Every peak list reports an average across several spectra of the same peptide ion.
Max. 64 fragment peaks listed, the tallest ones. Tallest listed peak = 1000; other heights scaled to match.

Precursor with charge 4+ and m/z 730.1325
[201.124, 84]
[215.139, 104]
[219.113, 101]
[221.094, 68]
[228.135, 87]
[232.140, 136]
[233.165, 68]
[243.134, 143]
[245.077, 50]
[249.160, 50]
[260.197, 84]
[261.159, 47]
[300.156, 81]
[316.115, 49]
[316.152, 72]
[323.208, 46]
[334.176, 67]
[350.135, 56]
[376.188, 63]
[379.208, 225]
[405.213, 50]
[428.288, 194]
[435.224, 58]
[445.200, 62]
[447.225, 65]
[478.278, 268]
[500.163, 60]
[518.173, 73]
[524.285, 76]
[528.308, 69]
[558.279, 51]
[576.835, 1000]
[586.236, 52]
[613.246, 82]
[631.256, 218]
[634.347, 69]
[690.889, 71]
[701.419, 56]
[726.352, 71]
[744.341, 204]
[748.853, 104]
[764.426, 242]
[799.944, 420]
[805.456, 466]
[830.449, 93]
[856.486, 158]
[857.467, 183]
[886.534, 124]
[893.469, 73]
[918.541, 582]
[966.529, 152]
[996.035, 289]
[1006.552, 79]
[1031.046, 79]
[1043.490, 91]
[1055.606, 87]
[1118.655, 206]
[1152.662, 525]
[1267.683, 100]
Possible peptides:
1. ADESDLILEGYIAFLDPPKETTAPALK - 0.99
Mods: none; Share of listed intensity explained: 60%; Bond coverage: 17 of 26; Taxon: Escherichia coli; Residues the ladder does not order: A1-E3, S4-D5, P18-E20, T21-A23, P24-A25, L26-K27
Assignments: 260.20 y2; 428.29 y4; 701.42 y7; 1055.61 y10; 528.31 y10++; 1152.66 y11; 576.84 y11++; 1267.68 y12; 634.35 y12++; 690.89 y13++; 764.43 y14++; 799.94 y15++; 856.49 y16++; 966.53 y18++; 1031.05 y19++; 316.12 b3; 518.17 b5; 631.26 b6; 744.34 b7; 1043.49 b10; 500.16 b5-H2O; 613.25 b6-H2O; 215.14 int(LE-CO); 219.11 int(AF); 221.09 int(GY); 233.17 int(FL-CO); 243.13 int(LE); 245.08 int(DE); 261.16 int(FL); 300.16 int(LEG); 316.15 int(SDL); 323.21 int(PPK); 334.18 int(GYI); 350.14 int(EGY); 376.19 int(FLD); 405.21 int(GYIA); 447.23 int(AFLD)

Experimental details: The sample is from Escherichia coli. The peptide ions were fragmented by HCD.